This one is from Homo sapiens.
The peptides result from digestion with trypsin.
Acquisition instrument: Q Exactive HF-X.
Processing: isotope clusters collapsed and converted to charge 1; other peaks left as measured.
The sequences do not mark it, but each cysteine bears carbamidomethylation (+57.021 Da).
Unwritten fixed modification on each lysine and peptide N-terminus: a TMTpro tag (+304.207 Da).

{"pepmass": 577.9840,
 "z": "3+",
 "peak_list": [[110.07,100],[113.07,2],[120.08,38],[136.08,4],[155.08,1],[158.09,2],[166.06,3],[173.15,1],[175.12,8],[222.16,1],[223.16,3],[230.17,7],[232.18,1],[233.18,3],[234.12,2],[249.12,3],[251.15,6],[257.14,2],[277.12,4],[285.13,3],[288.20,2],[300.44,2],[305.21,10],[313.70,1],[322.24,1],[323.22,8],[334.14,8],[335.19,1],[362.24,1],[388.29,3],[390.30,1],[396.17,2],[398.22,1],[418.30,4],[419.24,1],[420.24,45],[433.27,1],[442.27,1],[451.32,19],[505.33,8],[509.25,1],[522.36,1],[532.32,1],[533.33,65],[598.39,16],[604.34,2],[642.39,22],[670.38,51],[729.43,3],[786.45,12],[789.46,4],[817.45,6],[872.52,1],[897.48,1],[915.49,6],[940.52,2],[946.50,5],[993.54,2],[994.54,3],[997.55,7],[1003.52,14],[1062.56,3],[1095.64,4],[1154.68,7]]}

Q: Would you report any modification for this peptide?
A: No, there is none to report.

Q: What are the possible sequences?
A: DLHFEGMFK
ID confidence: 99%

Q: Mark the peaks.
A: 110.07 -> imm. H | 120.08 -> imm. F | 223.16 -> internal LH-CO | 249.12 -> internal FE-CO | 251.15 -> internal LH | 257.14 -> internal HF-CO | 277.12 -> internal FE | 285.13 -> internal HF | 305.21 -> cleaved tag | 334.14 -> internal FEG | 398.22 -> internal LHF | 420.24 -> b1 | 451.32 -> y1 | 505.33 -> a2 | 533.33 -> b2 | 598.39 -> y2 | 642.39 -> a3 | 670.38 -> b3 | 729.43 -> y3 | 786.45 -> y4 | 789.46 -> a4 | 817.45 -> b4 | 897.48 -> y5-H2O | 915.49 -> y5 | 946.50 -> b5 | 1003.52 -> b6 | 1062.56 -> y6

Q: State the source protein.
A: ER membrane protein complex subunit 3 (EMC3, Q9P0I2), residues 245 to 253.